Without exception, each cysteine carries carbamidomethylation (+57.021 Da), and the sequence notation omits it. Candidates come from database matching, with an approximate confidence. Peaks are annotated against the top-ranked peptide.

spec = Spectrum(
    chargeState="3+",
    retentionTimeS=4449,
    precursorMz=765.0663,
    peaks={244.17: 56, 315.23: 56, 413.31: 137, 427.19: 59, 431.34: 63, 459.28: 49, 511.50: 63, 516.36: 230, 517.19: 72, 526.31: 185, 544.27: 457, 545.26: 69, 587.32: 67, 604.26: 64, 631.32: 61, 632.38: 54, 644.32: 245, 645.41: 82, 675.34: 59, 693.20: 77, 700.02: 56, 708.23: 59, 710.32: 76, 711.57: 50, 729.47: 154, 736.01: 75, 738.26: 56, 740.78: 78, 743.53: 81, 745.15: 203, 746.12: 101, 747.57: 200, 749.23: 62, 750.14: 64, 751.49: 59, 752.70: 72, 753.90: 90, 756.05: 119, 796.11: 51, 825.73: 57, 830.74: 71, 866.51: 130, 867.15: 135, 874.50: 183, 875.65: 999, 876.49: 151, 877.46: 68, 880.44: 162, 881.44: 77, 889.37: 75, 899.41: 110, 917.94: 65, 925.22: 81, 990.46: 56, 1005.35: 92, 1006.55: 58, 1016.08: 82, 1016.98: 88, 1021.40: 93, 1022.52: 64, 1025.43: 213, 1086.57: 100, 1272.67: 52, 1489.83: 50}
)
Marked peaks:
* 244.17 = y2
* 315.23 = y3
* 459.28 = y5
* 516.36 = y6
* 587.32 = y7
* 644.32 = y8
* 745.15 = y9
* 874.50 = y10
* 1021.40 = y11
* 875.65 = y19++
* 925.22 = y20++
* 544.27 = b5
* 1272.67 = b13
* 710.32 = b14++
* 889.37 = b18++
* 917.94 = b19++
* 866.51 = y19-H2O++
* 1016.08 = y22-H2O++
* 427.19 = b4-H2O
* 526.31 = b5-H2O
* 880.44 = b18-H2O++
* 1025.43 = b22++ or y22++
* 517.19 = y6 M+1
* 545.26 = b5 M+1
* 645.41 = y8 M+1
* 746.12 = y9 M+1
* 1022.52 = y11 M+1
Ranked matches:
#1 MLSIVPLM(+15.99)SGGGLFETGAGGSAPK - 0.99
Monoisotopic mass: 2292.1494 Da; Backbone bonds with an ion: 11 of 23; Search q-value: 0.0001

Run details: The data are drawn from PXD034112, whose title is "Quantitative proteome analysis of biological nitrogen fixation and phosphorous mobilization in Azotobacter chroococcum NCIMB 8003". Conditions of this sample: organism: Azotobacter chroococcum; strain: NCIMB 8003; material: cells. The digest was prepared with trypsin. Peptides were fragmented with CID and the spectra were recorded on Orbitrap Fusion. Expect fragment mass errors of up to 0.5 m/z.